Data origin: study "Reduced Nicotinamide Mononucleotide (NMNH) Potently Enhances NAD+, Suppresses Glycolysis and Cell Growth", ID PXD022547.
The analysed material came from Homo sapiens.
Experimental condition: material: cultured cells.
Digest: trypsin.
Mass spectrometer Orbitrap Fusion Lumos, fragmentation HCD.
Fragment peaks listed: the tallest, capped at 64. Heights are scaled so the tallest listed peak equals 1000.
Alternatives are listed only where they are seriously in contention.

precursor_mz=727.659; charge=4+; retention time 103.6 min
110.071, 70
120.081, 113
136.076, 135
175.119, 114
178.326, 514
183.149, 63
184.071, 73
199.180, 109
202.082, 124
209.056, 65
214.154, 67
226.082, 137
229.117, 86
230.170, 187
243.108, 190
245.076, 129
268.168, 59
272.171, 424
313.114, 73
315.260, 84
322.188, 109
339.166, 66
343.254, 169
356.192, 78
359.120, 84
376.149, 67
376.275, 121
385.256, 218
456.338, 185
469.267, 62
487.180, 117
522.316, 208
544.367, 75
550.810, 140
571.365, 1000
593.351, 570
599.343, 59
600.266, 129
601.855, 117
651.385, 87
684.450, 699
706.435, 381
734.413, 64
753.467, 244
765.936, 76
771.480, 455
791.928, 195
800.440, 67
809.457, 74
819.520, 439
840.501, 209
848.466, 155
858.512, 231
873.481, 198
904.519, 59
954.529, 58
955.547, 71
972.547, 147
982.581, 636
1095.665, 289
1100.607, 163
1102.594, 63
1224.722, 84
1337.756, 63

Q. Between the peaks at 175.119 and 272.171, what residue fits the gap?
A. They sit 97.052 apart, and that matches proline (P) (residue mass 97.053).

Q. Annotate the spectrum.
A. imm(H) at 110.07; imm(Y) at 136.08; y1 at 175.12; internal SN-H2O at 184.07; internal SN at 202.08; internal LD at 229.12; whole tag at 230.17; internal NQ at 243.11; internal DE at 245.08; y2 at 272.17; a1 at 315.26; internal IAH at 322.19; b1 at 343.25; internal NQL at 356.19; internal DEN at 359.12; y3 at 385.26; b2 at 456.34; internal DENQ at 487.18; y4 at 522.32; b3 at 571.37; y5 at 593.35; b4 at 684.45; y6 at 706.44; b5-H2O at 753.47; b5 at 771.48; y7 at 819.52; b6-H2O at 840.50; b6 at 858.51; b7 at 972.55; y8 at 982.58; y9 at 1095.67; b8 at 1100.61; y11 at 1337.76

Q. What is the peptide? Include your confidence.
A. [TMT6plex]-LLDLSSNQLIDENQLYLIAHLPR
ID confidence: very high